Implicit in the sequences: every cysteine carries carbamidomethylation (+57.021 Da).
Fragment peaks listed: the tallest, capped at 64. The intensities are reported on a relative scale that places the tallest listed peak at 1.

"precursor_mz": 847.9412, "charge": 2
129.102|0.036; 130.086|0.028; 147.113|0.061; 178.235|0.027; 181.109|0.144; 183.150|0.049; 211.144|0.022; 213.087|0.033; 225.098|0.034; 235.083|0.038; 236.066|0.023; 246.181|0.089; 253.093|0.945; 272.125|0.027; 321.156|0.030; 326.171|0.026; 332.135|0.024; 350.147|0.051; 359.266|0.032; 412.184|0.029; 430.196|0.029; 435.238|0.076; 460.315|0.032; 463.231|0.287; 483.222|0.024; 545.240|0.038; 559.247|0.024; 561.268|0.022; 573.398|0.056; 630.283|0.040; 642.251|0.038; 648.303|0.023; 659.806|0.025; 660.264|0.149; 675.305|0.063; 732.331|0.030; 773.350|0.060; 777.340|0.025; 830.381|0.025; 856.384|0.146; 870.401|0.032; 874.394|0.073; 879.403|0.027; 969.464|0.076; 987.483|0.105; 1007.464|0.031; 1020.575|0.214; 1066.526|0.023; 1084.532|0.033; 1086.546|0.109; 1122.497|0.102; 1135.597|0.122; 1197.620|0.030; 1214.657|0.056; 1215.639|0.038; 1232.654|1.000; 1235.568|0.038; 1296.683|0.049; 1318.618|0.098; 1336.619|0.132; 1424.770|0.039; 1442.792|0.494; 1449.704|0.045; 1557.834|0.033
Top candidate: HDPLPN(deam)GFQDLTIVK [0.98]
PTMs: deamidation on N6
Elemental formula: C77H119N19O24
Calculated monoisotopic mass: 1693.8675 Da
Intensity explained: 79%
Cleavages seen: 14 of 14
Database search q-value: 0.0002
Source protein: Protein lap4 isoform X1 (LOC113496801, A0A7E5VUW9)
Protein positions: 1286-1300
Species: Trichoplusia ni
Neutral mass: 1693.868 Da
Order not fixed by the main ion series: none
Annotated peaks:
m/z 147.113: y(1)
m/z 246.181: y(2)
m/z 359.266: y(3)
m/z 460.315: y(4)
m/z 573.398: y(5)
m/z 1020.575: y(9)
m/z 1135.597: y(10)
m/z 1232.654: y(11)
m/z 1442.792: y(13)
m/z 1557.834: y(14)
m/z 253.093: b(2)
m/z 350.147: b(3)
m/z 463.231: b(4)
m/z 675.305: b(6)
m/z 732.331: b(7)
m/z 879.403: b(8)
m/z 1007.464: b(9)
m/z 1122.497: b(10)
m/z 1235.568: b(11)
m/z 1336.619: b(12)
m/z 1449.704: b(13)
m/z 129.102: y(1)-18
m/z 130.086: y(1)-17
m/z 1214.657: y(11)-18
m/z 1215.639: y(11)-17
m/z 1424.770: y(13)-18
m/z 235.083: b(2)-18
m/z 332.135: b(3)-18
m/z 1318.618: b(12)-18
m/z 659.806: b(12)-18^2
m/z 225.098: a(2)
m/z 435.238: a(4)
m/z 183.150: internal-PL-28
m/z 211.144: internal-PL
m/z 213.087: internal-DP
m/z 326.171: internal-DPL
m/z 545.240: internal-PN(deam)GFQ
m/z 660.264: internal-PN(deam)GFQD

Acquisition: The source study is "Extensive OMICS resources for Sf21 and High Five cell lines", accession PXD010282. Organisms in this study: Spodoptera frugiperda and Trichoplusia ni. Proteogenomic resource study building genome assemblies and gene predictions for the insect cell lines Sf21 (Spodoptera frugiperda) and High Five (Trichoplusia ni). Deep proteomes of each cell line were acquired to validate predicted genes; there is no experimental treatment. Experimental condition: strain: High Five; material: cells; extract: tryptic peptides, high pH reversed-phase prefractionated; method: MaxQuant Andromeda peak list, HCD FTMS. Peptides were produced with trypsin as the protease. The peak lists were processed by MaxQuant, which moves fragments of known charge to their 1+ m/z.